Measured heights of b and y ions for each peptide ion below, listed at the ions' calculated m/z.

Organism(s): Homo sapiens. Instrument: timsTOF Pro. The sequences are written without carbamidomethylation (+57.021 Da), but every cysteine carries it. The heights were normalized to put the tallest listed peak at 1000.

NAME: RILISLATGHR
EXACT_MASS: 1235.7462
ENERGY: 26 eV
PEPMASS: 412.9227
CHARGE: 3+
Mass	Rel. Int.	annotation
270.192	122	b2+
292.200	249	b5++
312.178	122	y2+
369.199	174	y3+
371.204	197	y7++
383.277	347	b3+
470.247	1000	y4+
496.361	161	b4+
541.284	458	y5+
583.393	482	b5+
654.368	267	y6+
696.477	223	b6+
741.400	192	y7+
767.514	70	b7+

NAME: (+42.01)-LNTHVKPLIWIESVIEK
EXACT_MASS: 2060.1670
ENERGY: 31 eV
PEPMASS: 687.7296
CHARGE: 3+
Mass	Rel. Int.	annotation
389.239	683	y3+
409.237	600	y7++
473.279	425	b8++
502.277	408	y8++
508.251	483	b4+
529.821	675	b9++
558.819	517	y9++
575.340	1000	y5+
607.320	383	b5+
615.361	550	y10++
622.861	775	b10++
663.887	483	y11++
704.383	308	y6+
727.935	550	y12++
735.415	458	b6+
743.924	550	b12++
787.440	425	b13++
817.467	325	y7+
836.975	833	b14++
845.998	658	y14++
896.522	475	y15++
945.552	83	b8+
953.543	408	y16++
1003.546	392	y8+
1058.636	225	b9+
1116.630	217	y9+

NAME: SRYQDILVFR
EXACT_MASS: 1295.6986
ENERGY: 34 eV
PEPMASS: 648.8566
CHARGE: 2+
Mass	Rel. Int.	annotation
244.140	136	b2+
322.187	429	y2+
407.204	441	b3+
421.256	130	y3+
534.340	316	y4+
535.262	446	b4+
647.424	978	y5+
650.289	503	b5+
762.451	1000	y6+
763.373	260	b6+
876.457	373	b7+
890.509	508	y7+
975.526	113	b8+
1053.573	175	y8+
1122.594	215	b9+

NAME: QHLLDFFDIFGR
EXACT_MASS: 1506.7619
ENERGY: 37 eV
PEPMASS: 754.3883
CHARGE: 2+
Mass	Rel. Int.	annotation
379.209	782	y3+
492.293	529	y4+
607.320	1000	y5+
754.388	264	y6+
901.457	448	y7+
1016.484	379	y8+
1129.568	287	y9+
1242.652	575	y10+

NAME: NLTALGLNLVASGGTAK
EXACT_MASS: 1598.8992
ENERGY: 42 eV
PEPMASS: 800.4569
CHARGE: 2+
Mass	Rel. Int.	annotation
228.134	622	b2+
319.198	506	y3+
329.182	463	b3+
376.219	354	y4+
400.219	744	b4+
433.241	738	y5+
513.303	872	b5+
520.273	970	y6+
570.325	799	b6+
591.310	1000	y7+
683.409	396	b7+
690.378	982	y8+
797.452	213	b8+
803.462	384	y9+
910.536	165	b9+
917.505	720	y10+
1009.604	305	b10+
1030.589	549	y11+
1080.641	311	b11+
1087.611	610	y12+
1200.695	604	y13+
1224.695	128	b13+
1271.732	634	y14+
1372.779	335	y15+

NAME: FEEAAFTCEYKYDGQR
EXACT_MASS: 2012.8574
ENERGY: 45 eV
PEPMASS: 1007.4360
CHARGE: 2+
Mass	Rel. Int.	annotation
277.118	708	b2+
360.199	1000	y3+
406.161	622	b3+
475.226	796	y4+
477.198	971	b4+
548.235	476	b5+
638.289	252	y5+
695.304	417	b6+
766.384	301	y6+
796.351	340	b7+
929.448	214	y7+
956.382	708	b8+
1058.490	437	y8+
1218.521	553	y9+
1319.568	515	y10+

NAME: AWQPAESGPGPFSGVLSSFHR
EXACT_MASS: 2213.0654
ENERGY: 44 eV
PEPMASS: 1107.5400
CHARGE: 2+
Mass	Rel. Int.	annotation
312.178	92	y2+
386.182	477	b3+
459.246	275	y3+
483.235	514	b4+
546.278	358	y4+
554.272	376	b5+
633.310	670	y5+
683.315	1000	b6+
746.394	422	y6+
770.347	642	b7+
827.368	239	b8+
845.463	257	y7+
902.484	257	y8+
981.442	312	b10+
989.516	569	y9+
1233.637	92	y11+
1387.712	101	y13+
1444.733	92	y14+

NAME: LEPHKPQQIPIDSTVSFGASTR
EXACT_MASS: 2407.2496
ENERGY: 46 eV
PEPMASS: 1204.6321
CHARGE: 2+
Mass	Rel. Int.	annotation
605.341	1000	b5+
725.358	641	y7+
958.510	641	b8+
1012.506	422	y10+
1396.758	719	b12+

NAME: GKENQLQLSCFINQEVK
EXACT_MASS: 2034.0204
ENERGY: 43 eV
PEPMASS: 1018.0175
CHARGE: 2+
Mass	Rel. Int.	annotation
315.166	450	b3+
375.224	630	y3+
429.209	540	b4+
503.282	480	y4+
557.268	250	b5+
617.325	620	y5+
670.352	1000	b6+
730.409	340	y6+
798.410	460	b7+
911.495	290	b8+
998.527	370	b9+
1037.508	600	y8+
1124.541	480	y9+
1237.625	420	y10+
1305.626	140	b11+
1365.683	390	y11+
1418.710	110	b12+

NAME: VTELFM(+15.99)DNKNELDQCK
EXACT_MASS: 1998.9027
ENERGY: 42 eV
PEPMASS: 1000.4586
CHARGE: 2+
Mass	Rel. Int.	annotation
307.143	395	y2+
330.166	1000	b3+
435.202	674	y3+
550.229	837	y4+
590.318	814	b5+
663.313	116	y5+
737.354	453	b6+
792.356	640	y6+
906.399	233	y7+
1034.494	116	y8+
1148.536	128	y9+
1263.563	233	y10+
1565.715	326	b13+

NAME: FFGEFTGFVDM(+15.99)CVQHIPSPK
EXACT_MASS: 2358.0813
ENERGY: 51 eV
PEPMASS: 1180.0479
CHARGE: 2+
Mass	Rel. Int.	annotation
295.144	446	b2+
331.198	703	y3+
352.166	372	b3+
428.250	1000	y4+
481.208	661	b4+
541.334	430	y5+
628.277	364	b5+
678.393	281	y6+
729.324	298	b6+
806.452	372	y7+
933.414	554	b8+
1032.483	521	b9+
1065.551	752	y9+
1147.510	380	b10+
1212.586	182	y10+
1327.613	215	y11+
1573.750	347	y13+
1681.703	198	b14+

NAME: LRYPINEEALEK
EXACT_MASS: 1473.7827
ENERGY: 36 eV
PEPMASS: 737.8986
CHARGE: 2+
Mass	Rel. Int.	annotation
270.192	517	b2+
276.155	707	y2+
389.239	1000	y3+
433.256	310	b3+
460.277	561	y4+
589.319	689	y5+
643.393	319	b5+
718.362	267	y6+
757.436	103	b6+
832.405	302	y7+
886.478	500	b7+
1015.521	552	b8+
1042.542	103	y9+
1086.558	267	b9+
1199.642	250	b10+
1328.684	86	b11+